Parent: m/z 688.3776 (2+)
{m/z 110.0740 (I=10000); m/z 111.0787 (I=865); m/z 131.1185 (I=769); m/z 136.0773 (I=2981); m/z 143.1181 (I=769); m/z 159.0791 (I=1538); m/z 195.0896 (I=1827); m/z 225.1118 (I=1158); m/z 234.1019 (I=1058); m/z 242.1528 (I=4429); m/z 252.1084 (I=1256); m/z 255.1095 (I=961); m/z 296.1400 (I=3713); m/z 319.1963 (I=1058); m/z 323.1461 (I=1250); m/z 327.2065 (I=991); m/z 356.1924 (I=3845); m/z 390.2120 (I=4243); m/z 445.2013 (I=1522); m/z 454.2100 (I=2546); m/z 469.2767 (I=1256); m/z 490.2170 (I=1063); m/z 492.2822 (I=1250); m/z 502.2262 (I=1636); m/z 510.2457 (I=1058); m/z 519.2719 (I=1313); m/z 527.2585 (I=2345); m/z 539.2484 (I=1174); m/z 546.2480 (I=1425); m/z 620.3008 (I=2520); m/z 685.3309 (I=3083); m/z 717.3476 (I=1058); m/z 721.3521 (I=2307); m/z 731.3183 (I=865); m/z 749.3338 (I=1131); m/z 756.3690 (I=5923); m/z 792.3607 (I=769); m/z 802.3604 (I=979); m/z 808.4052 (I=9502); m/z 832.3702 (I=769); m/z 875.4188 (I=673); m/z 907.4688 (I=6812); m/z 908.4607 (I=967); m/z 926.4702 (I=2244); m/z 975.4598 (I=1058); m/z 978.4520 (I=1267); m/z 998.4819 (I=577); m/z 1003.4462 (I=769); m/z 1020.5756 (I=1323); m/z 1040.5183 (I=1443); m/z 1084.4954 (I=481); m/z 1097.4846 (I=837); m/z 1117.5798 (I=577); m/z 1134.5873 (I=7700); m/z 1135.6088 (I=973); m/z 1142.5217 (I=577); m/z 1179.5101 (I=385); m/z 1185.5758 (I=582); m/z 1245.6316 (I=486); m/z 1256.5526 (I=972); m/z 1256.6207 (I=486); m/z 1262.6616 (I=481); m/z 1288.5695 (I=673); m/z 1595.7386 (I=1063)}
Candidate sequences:
#1 LQNLVSTTAETAK	firm
Theoretical neutral mass: 1374.7355 Da
Explained intensity: 33%
Bonds covered: 7 of 12
Neutral mass: 1374.741 Da
Residues whose order the peaks leave open: S6-T8, A9-E10, T11-K13
Explained peaks:
ion	m/z
b2	242.1528
y3	319.1963
b3	356.1924
b4	469.2767
y5	519.2719
y8	808.4052
y9	907.4688
y10	1020.5756
b10-NH3	1040.5183
y11-NH3	1117.5798
y11	1134.5873
y12-NH3	1245.6316
y12	1262.6616

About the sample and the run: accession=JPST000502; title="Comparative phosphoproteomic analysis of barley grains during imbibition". Sample conditions: organism: Hordeum vulgare; strain: Golden Promise; material: embryo; extract: phosphopeptide enrichment (HAMMOC, titania). The sample was digested using trypsin. Mass spectrometer: TripleTOF 5600.